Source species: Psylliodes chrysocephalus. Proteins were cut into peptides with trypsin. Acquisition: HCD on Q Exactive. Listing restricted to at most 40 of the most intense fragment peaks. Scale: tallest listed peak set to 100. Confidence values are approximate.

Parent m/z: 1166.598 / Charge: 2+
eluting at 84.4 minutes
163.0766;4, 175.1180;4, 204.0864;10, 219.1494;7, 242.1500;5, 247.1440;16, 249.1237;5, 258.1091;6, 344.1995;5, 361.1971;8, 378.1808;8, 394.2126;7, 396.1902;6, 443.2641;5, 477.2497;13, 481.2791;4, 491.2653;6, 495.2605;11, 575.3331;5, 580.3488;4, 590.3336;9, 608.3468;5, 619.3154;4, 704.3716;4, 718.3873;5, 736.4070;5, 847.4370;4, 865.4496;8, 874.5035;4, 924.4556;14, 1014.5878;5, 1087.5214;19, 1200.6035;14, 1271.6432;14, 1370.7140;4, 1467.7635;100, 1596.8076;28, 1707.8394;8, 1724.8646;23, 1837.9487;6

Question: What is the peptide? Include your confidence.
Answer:
* VFFTLQEPVALYGYETIWR (prob. 0.90)

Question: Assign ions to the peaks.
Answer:
175.1180,y1
219.1494,a2
242.1500,internal LQ
247.1440,b2
249.1237,internal FT
258.1091,internal QE
361.1971,y2
378.1808,internal FFT-H2O
394.2126,b3
396.1902,internal FFT
477.2497,b4-H2O
495.2605,b4
575.3331,y4
580.3488,a5
590.3336,b5-H2O
608.3468,b5
704.3716,y5
718.3873,b6-H2O
736.4070,b6
847.4370,b7-H2O
865.4496,b7
924.4556,y7
1087.5214,y8
1200.6035,y9
1271.6432,y10
1370.7140,y11
1467.7635,y12
1596.8076,y13
1707.8394,y14-NH3
1724.8646,y14
1837.9487,y15

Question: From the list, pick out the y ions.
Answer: y1, y2, y4, y5, y7, y8, y9, y10, y11, y12, y13, y14 and y15.

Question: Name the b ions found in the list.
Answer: b2, b3, b4, b5, b6 and b7.